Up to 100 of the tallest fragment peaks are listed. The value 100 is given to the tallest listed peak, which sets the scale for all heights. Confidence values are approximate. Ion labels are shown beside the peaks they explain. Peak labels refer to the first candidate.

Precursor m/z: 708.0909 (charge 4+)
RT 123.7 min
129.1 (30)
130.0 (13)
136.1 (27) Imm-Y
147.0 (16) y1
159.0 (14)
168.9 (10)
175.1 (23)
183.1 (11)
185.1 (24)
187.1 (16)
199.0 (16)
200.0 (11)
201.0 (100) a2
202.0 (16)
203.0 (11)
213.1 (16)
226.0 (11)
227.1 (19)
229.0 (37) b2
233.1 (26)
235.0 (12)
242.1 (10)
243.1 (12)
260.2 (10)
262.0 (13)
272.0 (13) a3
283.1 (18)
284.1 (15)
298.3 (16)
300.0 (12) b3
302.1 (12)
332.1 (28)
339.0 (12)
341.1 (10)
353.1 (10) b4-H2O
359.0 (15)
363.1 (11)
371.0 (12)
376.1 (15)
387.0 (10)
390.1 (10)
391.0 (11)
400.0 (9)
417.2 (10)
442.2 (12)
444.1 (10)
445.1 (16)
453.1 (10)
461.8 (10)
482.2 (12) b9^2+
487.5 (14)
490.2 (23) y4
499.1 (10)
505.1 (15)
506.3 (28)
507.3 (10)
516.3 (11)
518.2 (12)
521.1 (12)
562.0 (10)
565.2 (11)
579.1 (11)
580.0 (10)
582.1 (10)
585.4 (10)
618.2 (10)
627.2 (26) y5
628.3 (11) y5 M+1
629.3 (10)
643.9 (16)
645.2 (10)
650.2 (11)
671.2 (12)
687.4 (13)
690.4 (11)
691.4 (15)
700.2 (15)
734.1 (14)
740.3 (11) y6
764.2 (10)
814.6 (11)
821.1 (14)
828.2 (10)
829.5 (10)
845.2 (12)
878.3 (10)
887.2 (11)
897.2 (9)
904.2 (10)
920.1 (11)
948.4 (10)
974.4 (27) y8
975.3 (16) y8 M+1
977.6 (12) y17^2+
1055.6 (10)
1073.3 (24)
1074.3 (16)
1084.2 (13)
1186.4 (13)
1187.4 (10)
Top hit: DLAAM[Oxidation]DKDSFSDPYAIVSFLHQSQK [almost certain, 99%]
Chemical formula: C125H189N31O42S | Precursor error: +0.6 ppm | Backbone bonds with an ion: 9 of 24 | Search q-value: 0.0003 | Protein's organism: Homo sapiens | Measured neutral mass: 2828.334 Da

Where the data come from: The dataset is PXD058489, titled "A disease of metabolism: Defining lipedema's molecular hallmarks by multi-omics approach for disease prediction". Source organism: Homo sapiens. Proteolytic enzyme: trypsin. Recorded on Orbitrap Fusion Lumos. Fragment m/z values are accurate only to about 0.5.